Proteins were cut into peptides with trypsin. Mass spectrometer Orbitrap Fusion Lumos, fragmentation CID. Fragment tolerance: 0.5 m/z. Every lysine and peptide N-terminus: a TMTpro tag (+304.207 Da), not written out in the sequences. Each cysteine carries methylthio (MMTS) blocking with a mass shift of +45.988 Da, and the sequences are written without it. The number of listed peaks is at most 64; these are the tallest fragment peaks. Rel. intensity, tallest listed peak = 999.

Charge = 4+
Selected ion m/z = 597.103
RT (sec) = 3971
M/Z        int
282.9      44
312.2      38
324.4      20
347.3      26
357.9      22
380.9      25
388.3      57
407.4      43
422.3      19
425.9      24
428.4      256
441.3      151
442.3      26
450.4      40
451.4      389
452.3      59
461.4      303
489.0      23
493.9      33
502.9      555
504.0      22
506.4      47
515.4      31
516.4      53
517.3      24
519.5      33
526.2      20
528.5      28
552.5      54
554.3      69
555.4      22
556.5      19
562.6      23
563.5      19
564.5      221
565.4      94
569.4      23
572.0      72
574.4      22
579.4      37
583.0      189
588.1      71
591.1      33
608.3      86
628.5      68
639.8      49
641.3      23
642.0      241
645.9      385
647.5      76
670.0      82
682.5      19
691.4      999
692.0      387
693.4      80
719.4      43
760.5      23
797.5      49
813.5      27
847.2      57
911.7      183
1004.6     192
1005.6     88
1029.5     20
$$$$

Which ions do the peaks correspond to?
451.4 -> y1, 564.5 -> y2, 693.4 -> y3, 1004.6 -> y6, 502.9 -> y6(2+), 552.5 -> y7(2+), 719.4 -> b4, 642.0 -> b6(2+), 691.4 -> b7(2+), 797.5 -> b9(2+), 847.2 -> b10(2+), 911.7 -> b11(2+), 515.4 -> b2-H2O, 452.3 -> y1 13C, 565.4 -> y2 13C, 1005.6 -> y6 13C

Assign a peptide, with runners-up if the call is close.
{"VEGEMKVPDVEIK": "99%"}

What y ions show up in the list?
y1, y2, y3, y6 and y7.